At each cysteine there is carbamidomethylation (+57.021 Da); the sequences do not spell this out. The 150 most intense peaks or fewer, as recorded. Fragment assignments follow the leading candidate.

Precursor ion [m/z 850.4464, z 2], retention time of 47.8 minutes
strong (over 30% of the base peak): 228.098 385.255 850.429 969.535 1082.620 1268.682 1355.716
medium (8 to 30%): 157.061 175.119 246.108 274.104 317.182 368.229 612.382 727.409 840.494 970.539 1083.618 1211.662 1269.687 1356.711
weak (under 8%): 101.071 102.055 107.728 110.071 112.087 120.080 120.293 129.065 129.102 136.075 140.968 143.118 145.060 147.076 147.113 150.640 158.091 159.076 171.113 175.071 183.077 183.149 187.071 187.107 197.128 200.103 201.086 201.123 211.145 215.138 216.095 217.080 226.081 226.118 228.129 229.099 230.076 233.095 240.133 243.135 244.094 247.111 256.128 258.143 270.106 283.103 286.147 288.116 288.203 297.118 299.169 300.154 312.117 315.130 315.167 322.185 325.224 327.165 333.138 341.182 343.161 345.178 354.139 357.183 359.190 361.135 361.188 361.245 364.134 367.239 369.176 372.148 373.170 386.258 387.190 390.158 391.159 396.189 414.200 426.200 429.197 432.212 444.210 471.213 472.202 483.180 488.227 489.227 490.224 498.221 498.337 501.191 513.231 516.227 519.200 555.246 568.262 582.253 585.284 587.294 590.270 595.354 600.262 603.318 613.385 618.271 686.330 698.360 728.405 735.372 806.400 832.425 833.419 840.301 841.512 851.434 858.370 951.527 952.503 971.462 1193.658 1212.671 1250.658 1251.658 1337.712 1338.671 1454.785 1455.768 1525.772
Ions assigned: 175.119 y1, 288.203 y2, 385.255 y3, 498.337 y4, 612.382 y5, 727.409 y6, 840.494 y7, 969.535 y8, 1082.620 y9, 1211.662 y10, 1268.682 y11, 1355.716 y12, 1454.785 y13, 175.071 b2, 246.108 b3, 345.178 b4, 432.212 b5, 489.227 b6, 618.271 b7, 1525.772 b15, 158.091 y1-NH3, 368.229 y3-NH3, 595.354 y5-NH3, 951.527 y8-H2O, 952.503 y8-NH3, 1193.658 y10-H2O, 1337.712 y12-H2O, 157.061 b2-H2O, 228.098 b3-H2O, 327.165 b4-H2O, 414.200 b5-H2O, 600.262 b7-H2O, 147.076 a2, 317.182 a4, 143.118 internal-AV-CO, 145.060 internal-SG, 159.076 internal-SA, 171.113 internal-AV, 183.149 internal-IP-CO, 187.071 internal-GE, 187.107 internal-VS, 211.145 internal-IP, 215.138 internal-EI-CO, 230.076 internal-DN, 240.133 internal-SAV-H2O, 243.135 internal-EI, 258.143 internal-SAV, 274.104 internal-SGE, 300.154 internal-GEI, 315.167 internal-AVSG, 343.161 internal-IDN, 373.170 internal-VSGE, 387.190 internal-SGEI, 429.197 internal-GEIE, 472.202 internal-EIDN, 102.055 imm E, 112.087 imm R-NH3, 229.099 b3-H2O M+1, 247.111 b3 M+1, 386.258 y3 M+1, 613.385 y5 M+1, 970.539 y8 M+1, 1083.618 y9 M+1, 1212.671 y10 M+1, 1269.687 y11 M+1, 1356.711 y12 M+1
Top candidate: SSAVSGEIEIDNIPLR - 0.99
Formula: C72H122N20O27; Theoretical neutral mass: 1698.8788 Da; Precursor mass error: -0.3 ppm; Bond coverage: 14 of 15; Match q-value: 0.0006; Taxon: Vibrio anguillarum; Precursor neutral mass: 1698.878 Da; Specificity: one end was not made by the enzyme; Order not fixed by the main ion series: none

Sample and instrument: Organisms in this study: Vibrio anguillarum and Elsinorevirus NO16. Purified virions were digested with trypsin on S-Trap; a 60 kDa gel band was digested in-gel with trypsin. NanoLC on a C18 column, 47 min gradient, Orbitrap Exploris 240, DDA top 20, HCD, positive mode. Sample conditions: strain: NO16; material: purified virions; extract: S-Trap trypsin digestion; genome: MH730557. Proteins were subjected to digestion with trypsin. Spectra were acquired by HCD fragmentation; the instrument was Orbitrap Exploris 240.